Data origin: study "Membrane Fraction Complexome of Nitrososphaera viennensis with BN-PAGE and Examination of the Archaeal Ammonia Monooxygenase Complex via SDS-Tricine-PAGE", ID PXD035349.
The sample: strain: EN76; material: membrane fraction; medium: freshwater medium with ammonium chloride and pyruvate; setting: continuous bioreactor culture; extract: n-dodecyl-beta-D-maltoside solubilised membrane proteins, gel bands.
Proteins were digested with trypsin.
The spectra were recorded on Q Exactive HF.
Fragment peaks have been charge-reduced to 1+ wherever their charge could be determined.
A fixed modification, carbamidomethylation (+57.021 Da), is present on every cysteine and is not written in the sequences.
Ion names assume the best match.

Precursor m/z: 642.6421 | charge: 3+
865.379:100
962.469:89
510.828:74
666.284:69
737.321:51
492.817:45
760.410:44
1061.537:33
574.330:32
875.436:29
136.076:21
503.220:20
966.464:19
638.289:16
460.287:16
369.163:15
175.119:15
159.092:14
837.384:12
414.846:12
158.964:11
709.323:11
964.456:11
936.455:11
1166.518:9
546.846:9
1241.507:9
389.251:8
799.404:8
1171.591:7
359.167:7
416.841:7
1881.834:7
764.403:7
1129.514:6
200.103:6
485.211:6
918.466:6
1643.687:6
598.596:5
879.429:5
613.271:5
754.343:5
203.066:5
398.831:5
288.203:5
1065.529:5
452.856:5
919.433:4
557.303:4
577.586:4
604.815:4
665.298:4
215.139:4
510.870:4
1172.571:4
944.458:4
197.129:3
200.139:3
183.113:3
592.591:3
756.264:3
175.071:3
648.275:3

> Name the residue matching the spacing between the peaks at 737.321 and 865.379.
Difference 128.058, in line with glutamine (Q) (residue mass 128.059).

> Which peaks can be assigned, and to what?
y1 +R (175.119), y2 +L (288.203), y3 +T (389.251), y4 +A (460.287), y5 +N (574.330), y6 +W (760.410), y7 +D (875.436), y8 +S (962.469), y9 +V (1061.537), b3 +RSD (359.167), b5 +GS (503.220), b6 +Y (666.284), b7 +A (737.321), b7^2+ (369.163), b8 +Q (865.379), b9 +V (964.456), y5-17 (557.303), y8-18 (944.458), y10-18 (1171.591), y10-17 (1172.571), b5-18 (485.211), b6-18 (648.275), a6 (638.289), a7 (709.323), a8 (837.384), a9 (936.455), internal SD-28 (175.071), internal TL-18 (197.129), internal AQ (200.103), internal SD (203.066), internal TL (215.139), imm(Y) (136.076), imm(W) (159.092)

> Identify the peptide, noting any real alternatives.
RSDGSYAQVSDWNATLR
ID confidence: 0.99
Other possibilities: n/a